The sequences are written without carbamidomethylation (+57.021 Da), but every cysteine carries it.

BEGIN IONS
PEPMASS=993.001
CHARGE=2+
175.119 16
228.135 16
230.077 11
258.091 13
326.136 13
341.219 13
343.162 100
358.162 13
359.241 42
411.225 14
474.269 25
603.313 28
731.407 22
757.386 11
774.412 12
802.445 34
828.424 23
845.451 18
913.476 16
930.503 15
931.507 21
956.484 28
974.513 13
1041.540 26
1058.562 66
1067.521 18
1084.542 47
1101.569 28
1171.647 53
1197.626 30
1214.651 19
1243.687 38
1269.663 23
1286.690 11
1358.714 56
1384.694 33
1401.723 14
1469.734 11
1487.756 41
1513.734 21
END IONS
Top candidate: ETQPFPKSVVTEDGPEPK [low]; TVVGGGSAAGEGEARPSTPQR via the M+1 peak [very low]
Another sequence also explains some of the peaks.
Peak annotations (best match):
  828.424 b7+
  1214.651 b11+
  1197.626 b11-NH3+

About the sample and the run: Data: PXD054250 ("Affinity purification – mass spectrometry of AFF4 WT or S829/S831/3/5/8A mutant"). This one is from Homo sapiens. Recorded for this sample: strain: HEK293T; material: cells; treatment: insulin; dose: 100 nM; time: 30 min; extract: anti-FLAG immunoprecipitation. Peptides were produced with trypsin as the protease. Acquisition was done on Orbitrap Fusion Lumos. Multiply charged fragments may be listed at their singly charged m/z, since the data were charge-deconvoluted.